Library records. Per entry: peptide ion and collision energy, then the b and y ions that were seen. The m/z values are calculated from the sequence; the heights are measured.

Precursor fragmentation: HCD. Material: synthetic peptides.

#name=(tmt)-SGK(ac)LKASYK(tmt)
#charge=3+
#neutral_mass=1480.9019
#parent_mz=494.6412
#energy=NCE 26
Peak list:
270.173 ... 1 <y(2)++>, 376.276 ... 47 <y(1)>, 393.258 ... 100 <b(5)++>, 428.776 ... 37 <b(6)++>, 472.292 ... 23 <b(7)++>, 539.339 ... 90 <y(2)>, 553.824 ... 3 <b(8)++>, 626.371 ... 73 <y(3)>, 697.408 ... 80 <y(4)>

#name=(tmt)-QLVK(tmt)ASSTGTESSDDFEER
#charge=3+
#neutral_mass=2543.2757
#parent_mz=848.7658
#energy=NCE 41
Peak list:
120.081 ... 27 <imm. F>, 175.119 ... 81 <y(1)>, 304.162 ... 80 <y(2)>, 358.229 ... 94 <b(1)>, 433.204 ... 6 <y(3)>, 464.323 ... 36 <b(4)++>, 471.313 ... 68 <b(2)>, 499.842 ... 15 <b(5)++>, 543.358 ... 24 <b(6)++>, 570.381 ... 39 <b(3)>
580.273 ... 100 <y(4)>, 586.874 ... 13 <b(7)++>, 637.398 ... 11 <b(8)++>, 665.908 ... 16 <b(9)++>, 695.299 ... 58 <y(5)>, 716.432 ... 15 <b(10)++>, 780.953 ... 20 <b(11)++>, 897.358 ... 5 <y(7)>, 983.012 ... 18 <b(15)++>, 984.391 ... 18 <y(8)>
987.958 ... 5 <y(16)++>, 1037.492 ... 6 <y(17)++>, 1094.034 ... 5 <y(18)++>, 1271.502 ... 7 <y(11)>

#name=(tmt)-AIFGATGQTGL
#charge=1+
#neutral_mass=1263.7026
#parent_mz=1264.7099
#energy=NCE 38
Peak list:
132.102 ... 1 <y(1)>, 290.171 ... 2 <y(3)>, 301.207 ... 100 <b(1)>, 414.291 ... 67 <b(2)>, 561.360 ... 31 <b(3)>, 618.381 ... 49 <b(4)>, 689.418 ... 32 <b(5)>, 790.466 ... 14 <b(6)>, 847.488 ... 10 <b(7)>, 975.546 ... 9 <b(8)>
1076.594 ... 3 <b(9)>

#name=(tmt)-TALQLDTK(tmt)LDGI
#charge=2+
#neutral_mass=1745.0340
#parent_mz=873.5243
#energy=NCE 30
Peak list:
331.218 ... 9 <b(1)>, 402.255 ... 11 <b(2)>, 515.339 ... 12 <b(3)>, 643.398 ... 10 <b(4)>, 665.411 ... 14 <b(8)++>, 721.953 ... 14 <b(9)++>, 756.482 ... 5 <b(5)>, 774.492 ... 3 <y(5)>, 779.466 ... 100 <b(10)++>, 807.977 ... 8 <b(11)++>
871.509 ... 19 <b(6)>, 875.540 ... 19 <y(6)>, 972.556 ... 2 <b(7)>, 990.567 ... 6 <y(7)>, 1103.651 ... 5 <y(8)>, 1231.710 ... 4 <y(9)>, 1344.794 ... 4 <y(10)>, 1415.831 ... 3 <y(11)>

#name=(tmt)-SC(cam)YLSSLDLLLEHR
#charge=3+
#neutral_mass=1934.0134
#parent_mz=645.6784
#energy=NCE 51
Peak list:
175.119 ... 51 <y(1)>, 312.178 ... 35 <y(2)>, 317.202 ... 30 <b(1)>, 441.220 ... 7 <y(3)>, 477.233 ... 100 <b(2)>, 554.305 ... 12 <y(4)>, 640.296 ... 56 <b(3)>, 667.389 ... 9 <y(5)>, 753.380 ... 16 <b(4)>, 780.473 ... 9 <y(6)>
840.412 ... 7 <b(5)>, 895.500 ... 4 <y(7)>, 927.444 ... 2 <b(6)>, 1155.555 ... 3 <b(8)>